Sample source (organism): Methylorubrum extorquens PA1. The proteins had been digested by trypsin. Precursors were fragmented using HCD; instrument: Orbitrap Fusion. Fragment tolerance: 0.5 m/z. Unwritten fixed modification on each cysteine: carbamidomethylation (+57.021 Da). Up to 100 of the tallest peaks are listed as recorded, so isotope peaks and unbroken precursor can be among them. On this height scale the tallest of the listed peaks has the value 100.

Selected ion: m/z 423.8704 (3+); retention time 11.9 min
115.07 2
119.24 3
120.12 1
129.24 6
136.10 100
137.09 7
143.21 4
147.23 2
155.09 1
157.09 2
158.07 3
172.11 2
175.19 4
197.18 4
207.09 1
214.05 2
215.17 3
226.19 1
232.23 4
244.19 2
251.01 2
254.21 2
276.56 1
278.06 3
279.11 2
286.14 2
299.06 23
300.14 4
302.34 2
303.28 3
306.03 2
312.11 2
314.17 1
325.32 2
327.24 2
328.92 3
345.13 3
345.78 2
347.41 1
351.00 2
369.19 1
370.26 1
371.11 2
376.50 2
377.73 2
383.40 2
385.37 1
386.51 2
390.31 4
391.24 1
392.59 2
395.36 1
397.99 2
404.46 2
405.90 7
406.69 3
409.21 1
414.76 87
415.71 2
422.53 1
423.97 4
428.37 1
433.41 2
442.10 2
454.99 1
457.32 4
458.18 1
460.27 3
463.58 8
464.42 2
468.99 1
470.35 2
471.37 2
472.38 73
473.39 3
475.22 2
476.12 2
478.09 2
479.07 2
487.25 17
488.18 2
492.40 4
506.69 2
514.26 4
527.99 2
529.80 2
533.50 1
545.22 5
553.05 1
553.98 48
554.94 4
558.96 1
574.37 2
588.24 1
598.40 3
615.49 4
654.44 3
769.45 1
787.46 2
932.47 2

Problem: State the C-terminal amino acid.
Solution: R, arginine.

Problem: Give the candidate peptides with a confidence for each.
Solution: YYDGRQPSAGR - secure, 99%

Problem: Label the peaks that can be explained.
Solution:
- 136.10: imm Y
- 175.19: y1
- 215.17: y2-NH3
- 232.23: y2
- 244.19: y5++
- 299.06: y6-H2O++ or a2
- 303.28: y3
- 390.31: y4
- 391.24: y4 iso1
- 414.76: y8++
- 472.38: y9++
- 487.25: y5
- 488.18: y5 iso1
- 553.98: y10++
- 598.40: y6-NH3
- 615.49: y6

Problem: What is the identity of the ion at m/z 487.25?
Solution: m/z 487.25 corresponds to y5, i.e. the last 5 residues (PSAGR), charge 1+.

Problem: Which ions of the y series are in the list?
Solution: y1, y2, y3, y4, y5, y6, y8, y9 and y10.